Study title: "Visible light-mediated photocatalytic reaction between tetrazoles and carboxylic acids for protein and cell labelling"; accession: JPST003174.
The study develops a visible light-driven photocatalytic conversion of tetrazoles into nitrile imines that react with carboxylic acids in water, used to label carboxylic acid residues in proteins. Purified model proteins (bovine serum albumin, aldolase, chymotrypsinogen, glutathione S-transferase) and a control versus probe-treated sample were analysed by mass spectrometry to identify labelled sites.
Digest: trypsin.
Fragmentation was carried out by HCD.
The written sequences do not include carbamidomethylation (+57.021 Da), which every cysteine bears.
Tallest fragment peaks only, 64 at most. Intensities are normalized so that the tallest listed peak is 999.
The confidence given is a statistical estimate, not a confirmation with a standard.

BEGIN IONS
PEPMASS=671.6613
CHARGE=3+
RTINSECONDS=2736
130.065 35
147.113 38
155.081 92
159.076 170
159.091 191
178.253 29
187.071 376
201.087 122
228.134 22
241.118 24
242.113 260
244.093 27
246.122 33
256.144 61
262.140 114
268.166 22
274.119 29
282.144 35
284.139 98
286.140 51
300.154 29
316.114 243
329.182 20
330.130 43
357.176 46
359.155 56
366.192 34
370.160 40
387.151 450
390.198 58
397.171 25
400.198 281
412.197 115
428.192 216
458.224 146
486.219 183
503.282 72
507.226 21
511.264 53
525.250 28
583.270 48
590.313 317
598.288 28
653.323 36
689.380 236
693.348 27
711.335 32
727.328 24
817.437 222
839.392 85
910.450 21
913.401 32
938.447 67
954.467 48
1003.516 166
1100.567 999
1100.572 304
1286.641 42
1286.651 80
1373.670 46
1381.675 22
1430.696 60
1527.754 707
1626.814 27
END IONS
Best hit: GEEAVPGSWPWQVSLQDK
How sure: almost certain, 99%
Calculated mass: 2011.9640 Da; Error: -0.9 ppm; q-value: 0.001
Marked peaks:
y1 147.113
internal PG 155.081
a2 159.076
imm W 159.091
b2 187.071
internal EA 201.087
internal QV 228.134
internal PGS 242.113
internal QD 244.093
internal SW-CO 246.122
internal WP-CO 256.144
y2 262.140
internal AVP 268.166
internal SW 274.119
internal EAV-H2O 282.144
internal WP 284.139
internal EAV 300.154
b3 316.114
internal SLQ 329.182
internal EEA 330.130
internal LQD 357.176
a4 359.155
b4 387.151
y3 390.198
internal PWQ 412.197
internal PGSW 428.192
a5 458.224
b5 486.219
y4 503.282
internal PWQV 511.264
b6 583.270
y5 590.313
y6 689.380
b8 727.328
y7 817.437
b9 913.401
y8 1003.516
y9 1100.572
y10 1286.651
y11 1373.670
y12 1430.696
y13 1527.754
y14 1626.814